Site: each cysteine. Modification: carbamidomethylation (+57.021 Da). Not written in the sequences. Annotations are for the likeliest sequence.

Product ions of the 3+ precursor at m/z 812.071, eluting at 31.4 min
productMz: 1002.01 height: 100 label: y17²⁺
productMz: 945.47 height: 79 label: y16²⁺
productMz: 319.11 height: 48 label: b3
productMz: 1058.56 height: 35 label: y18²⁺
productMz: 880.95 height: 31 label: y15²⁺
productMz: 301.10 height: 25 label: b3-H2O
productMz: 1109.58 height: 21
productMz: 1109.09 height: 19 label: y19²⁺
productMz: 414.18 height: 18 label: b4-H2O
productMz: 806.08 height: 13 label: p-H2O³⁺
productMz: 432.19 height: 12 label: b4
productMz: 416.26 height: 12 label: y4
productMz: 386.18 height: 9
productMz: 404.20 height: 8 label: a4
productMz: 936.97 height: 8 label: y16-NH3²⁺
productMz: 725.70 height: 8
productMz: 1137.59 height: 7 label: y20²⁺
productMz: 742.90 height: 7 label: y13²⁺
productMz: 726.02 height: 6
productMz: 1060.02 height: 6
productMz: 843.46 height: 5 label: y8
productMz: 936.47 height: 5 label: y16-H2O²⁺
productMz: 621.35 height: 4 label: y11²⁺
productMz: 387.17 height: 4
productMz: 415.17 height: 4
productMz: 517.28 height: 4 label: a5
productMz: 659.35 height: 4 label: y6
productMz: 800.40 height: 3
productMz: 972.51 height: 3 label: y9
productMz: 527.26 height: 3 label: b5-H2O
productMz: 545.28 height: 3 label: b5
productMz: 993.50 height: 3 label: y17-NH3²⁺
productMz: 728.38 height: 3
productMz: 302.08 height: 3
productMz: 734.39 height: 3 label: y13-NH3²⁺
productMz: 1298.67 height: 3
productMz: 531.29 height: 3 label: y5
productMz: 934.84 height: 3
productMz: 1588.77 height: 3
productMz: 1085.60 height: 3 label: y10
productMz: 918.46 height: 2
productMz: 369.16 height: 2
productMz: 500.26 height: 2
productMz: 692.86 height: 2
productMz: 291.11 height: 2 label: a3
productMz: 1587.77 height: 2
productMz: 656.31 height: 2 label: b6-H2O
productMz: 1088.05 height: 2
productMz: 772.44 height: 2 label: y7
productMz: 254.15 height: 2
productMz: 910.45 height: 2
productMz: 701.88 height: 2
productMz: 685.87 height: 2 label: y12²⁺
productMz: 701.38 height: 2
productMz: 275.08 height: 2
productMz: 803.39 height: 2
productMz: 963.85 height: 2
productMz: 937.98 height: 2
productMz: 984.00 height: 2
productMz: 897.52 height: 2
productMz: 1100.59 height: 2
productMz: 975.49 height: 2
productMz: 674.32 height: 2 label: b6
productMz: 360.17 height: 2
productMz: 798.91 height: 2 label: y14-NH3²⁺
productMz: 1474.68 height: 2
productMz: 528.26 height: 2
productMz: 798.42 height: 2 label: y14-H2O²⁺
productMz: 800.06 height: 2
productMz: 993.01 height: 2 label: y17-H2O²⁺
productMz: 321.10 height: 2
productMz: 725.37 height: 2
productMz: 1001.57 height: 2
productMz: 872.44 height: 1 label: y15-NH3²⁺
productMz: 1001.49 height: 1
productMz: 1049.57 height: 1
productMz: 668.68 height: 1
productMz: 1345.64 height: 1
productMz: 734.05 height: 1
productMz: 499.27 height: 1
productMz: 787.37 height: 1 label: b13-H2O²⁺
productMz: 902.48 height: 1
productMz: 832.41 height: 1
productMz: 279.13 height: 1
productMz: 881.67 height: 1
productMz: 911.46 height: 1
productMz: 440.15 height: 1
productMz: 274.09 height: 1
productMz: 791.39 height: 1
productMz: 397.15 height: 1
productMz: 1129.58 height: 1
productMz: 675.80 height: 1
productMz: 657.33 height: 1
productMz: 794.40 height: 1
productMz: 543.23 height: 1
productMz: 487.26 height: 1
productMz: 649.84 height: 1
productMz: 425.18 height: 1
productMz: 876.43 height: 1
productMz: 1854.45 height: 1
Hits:
1. CGTIIEFENERIEALQDAVAR (99%)
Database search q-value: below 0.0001 | Protein's organism: Myxococcus xanthus | Observed mass: 2433.191 Da | Stretches of unproven order: F7-E8, A18-R21

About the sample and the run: Taxonomy: Myxococcus xanthus DK 1622. Sample details: strain: DK1622 background; material: cells. The proteins were cleaved with trypsin. Acquired on Orbitrap Exploris 480 with HCD.